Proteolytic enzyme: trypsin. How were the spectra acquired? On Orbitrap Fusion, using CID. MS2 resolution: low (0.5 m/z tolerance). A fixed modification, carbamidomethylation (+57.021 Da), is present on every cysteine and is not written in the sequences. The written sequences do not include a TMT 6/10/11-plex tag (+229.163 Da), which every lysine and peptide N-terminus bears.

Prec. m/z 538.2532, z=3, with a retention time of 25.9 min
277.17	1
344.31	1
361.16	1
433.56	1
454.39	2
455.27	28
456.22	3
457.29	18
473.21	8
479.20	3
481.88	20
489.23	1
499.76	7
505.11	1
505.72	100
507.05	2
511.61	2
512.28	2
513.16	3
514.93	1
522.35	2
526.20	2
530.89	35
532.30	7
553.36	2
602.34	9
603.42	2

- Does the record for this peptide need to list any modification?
  Yes, it carries phosphorylation on S2 and phosphorylation on S6.

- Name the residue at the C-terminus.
  Arginine, written R.

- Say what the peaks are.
  602.34 [y5], 530.89 [y9^2+], 553.36 [b2 +RS(ph)], 473.21 [y8-18^2+], 481.88 [y9-98^2+], 455.27 [b2-98], 457.29 [b6-98^2+], 505.72 [prec-98^3+], 532.30 [prec-18^3+], 456.22 [b2-98 M+1], 603.42 [y5 M+1]

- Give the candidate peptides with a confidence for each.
  RS(ph)PPPS(ph)PTTQR [95%]

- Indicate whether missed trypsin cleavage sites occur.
  Uncut after R1; total 1.

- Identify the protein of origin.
  Dynamin-3 (Dnm3, Q8BZ98), residues 762 to 772.

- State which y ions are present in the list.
  y5 and y9.